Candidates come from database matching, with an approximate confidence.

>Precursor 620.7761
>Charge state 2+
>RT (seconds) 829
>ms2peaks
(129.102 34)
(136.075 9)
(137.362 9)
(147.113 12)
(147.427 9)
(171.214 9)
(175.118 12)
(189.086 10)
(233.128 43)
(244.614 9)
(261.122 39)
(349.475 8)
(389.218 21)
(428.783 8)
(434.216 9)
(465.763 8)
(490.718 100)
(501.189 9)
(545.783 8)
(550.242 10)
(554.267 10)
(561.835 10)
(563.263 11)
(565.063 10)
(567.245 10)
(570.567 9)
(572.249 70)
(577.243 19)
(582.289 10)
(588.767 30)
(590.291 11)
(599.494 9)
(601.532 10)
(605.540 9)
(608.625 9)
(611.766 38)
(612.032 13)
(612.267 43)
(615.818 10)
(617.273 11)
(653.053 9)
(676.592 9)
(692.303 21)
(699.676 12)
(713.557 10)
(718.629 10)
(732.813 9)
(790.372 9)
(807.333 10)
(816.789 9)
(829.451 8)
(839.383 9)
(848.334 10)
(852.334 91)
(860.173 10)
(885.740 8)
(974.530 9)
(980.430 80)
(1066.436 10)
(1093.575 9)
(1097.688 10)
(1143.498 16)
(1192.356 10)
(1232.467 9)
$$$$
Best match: PYKC(+57.02)EEC(+57.02)VR
Confidence in the match: 99%
Modifications: carbamidomethylation on C4 and carbamidomethylation on C7 | Explained intensity: 55% | Bonds covered: 7 of 8 | Observed mass: 1239.538 Da | Residues the ladder does not order: C7-V8
Interpreted peaks: 175.12 y(1) | 434.22 y(3) | 563.26 y(4) | 692.30 y(5) | 852.33 y(6) | 980.43 y(7) | 490.72 y(7)²⁺ | 1143.50 y(8) | 572.25 y(8)²⁺ | 261.12 b(2) | 389.22 b(3) | 807.33 b(6) | 1066.44 b(8) | 233.13 a(2) | 611.77 parent-H2O²⁺ | 612.27 parent-NH3²⁺ | 136.08 Imm-Y

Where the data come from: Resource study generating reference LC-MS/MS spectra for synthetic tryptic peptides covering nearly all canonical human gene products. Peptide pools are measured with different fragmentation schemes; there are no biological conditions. Sample conditions: run type: standard. Fragmentation mode: HCD. Material: synthetic peptides.